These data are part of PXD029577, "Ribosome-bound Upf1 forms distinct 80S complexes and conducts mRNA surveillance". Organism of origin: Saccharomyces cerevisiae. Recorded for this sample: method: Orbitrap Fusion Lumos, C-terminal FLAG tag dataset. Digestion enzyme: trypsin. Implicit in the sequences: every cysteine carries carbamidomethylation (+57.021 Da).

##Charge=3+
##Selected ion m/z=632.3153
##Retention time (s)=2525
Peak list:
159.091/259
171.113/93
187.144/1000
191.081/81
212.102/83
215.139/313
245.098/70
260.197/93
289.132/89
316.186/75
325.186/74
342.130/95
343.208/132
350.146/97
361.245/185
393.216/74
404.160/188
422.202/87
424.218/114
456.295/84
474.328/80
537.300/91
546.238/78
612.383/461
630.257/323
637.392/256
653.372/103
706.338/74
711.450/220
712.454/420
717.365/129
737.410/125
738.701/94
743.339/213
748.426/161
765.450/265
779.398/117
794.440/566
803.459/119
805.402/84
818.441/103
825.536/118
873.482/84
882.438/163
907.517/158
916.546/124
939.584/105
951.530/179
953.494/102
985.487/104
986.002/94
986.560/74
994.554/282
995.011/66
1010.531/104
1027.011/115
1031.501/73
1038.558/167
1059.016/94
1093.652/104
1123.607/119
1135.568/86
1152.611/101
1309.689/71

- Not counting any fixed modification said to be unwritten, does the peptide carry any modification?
  No modifications to list.

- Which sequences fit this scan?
  1. CKDPEINSWQYLTLK (99%)

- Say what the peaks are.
  W immonium at 159.091, y2 at 260.197, b2 at 289.132, int(DPE) at 342.130, y3 at 361.245, b3 at 404.160, y4 at 474.328, b5 at 630.257, y5 at 637.392, b6 at 743.339, y6-NH3 at 748.426, y6 at 765.450, y7 at 951.530, y8 at 1038.558, y9-NH3 at 1135.568, y9 at 1152.611
Likely co-fragmented peptide: GLGPNLVGVIPAR [z=2] - b2 at 171.113, b4 at 325.186, y3 at 343.208, y4 at 456.295, y6 at 612.383, y7 at 711.450